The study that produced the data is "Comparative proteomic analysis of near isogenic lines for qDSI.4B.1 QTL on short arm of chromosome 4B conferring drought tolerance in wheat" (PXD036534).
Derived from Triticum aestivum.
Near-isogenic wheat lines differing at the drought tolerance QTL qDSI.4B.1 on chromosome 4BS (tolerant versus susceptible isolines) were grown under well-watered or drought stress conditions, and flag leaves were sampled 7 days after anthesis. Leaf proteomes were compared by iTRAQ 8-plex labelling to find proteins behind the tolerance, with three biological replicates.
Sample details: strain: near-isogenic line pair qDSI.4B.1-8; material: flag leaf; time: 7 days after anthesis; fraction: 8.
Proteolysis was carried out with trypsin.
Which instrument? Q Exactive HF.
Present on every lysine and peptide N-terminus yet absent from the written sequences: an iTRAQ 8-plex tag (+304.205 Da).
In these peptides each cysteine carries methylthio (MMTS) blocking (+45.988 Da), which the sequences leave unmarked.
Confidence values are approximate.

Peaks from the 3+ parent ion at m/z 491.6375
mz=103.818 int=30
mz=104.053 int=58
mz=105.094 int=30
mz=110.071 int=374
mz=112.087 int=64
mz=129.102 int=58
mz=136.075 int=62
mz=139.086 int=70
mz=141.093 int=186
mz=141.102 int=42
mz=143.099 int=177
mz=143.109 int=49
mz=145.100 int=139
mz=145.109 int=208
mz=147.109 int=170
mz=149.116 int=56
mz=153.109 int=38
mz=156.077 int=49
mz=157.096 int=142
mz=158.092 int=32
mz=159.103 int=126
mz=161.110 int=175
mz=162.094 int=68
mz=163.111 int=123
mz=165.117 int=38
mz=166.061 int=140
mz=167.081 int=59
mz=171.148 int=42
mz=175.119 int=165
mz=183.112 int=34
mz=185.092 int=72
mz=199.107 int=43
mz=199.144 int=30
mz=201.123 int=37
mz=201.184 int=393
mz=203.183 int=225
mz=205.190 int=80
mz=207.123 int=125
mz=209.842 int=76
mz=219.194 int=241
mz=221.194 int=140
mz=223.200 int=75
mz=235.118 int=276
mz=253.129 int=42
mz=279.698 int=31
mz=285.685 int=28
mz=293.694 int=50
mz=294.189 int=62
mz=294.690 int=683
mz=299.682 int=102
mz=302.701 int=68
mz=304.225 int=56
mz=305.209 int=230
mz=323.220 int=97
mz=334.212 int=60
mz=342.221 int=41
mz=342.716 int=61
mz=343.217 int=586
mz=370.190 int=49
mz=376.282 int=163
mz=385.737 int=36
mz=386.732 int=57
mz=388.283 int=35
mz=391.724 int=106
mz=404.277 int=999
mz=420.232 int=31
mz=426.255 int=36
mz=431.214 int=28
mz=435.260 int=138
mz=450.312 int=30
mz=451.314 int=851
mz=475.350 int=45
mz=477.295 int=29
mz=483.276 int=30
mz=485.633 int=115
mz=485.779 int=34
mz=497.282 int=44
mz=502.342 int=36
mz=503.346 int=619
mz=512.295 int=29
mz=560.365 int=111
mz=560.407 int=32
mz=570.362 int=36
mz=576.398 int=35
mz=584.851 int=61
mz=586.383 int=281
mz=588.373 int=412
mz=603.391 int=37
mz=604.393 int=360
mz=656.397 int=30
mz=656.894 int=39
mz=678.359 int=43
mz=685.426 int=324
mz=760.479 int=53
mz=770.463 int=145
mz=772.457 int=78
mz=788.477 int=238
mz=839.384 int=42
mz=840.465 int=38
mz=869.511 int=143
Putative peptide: VVTPSPHK
Assignment confidence: almost certain
Alternative assignments: none in contention
Formula: C53[13C]14H113N17[15N]2O17 | Monoisotopic mass: 1471.8972 Da | Precursor error: -4.4 ppm | Matched intensity: 60% | Cleavages seen: 7 of 7 | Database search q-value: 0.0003 | Observed mass: 1471.891 Da | Residues the ladder does not order: none
Ion assignments:
- 451.314: y1
- 588.373: y2
- 294.690: y2++
- 685.426: y3
- 343.217: y3++
- 772.457: y4
- 386.732: y4++
- 869.511: y5
- 435.260: y5++
- 485.779: y6++
- 404.277: b1
- 503.346: b2
- 604.393: b3
- 788.477: b5
- 570.362: y2-H2O
- 426.255: y5-H2O++
- 586.383: b3-H2O
- 770.463: b5-H2O
- 376.282: a1
- 475.350: a2
- 576.398: a3
- 760.479: a5
- 485.633: precursor-H2O+++
- 157.096: internal PS-CO
- 167.081: internal PS-H2O
- 183.112: internal VT-H2O
- 185.092: internal PS
- 199.107: internal TP
- 201.123: internal VT
- 207.123: internal PH-CO
- 235.118: internal PH
- 110.071: H immonium
- 305.209: intact tag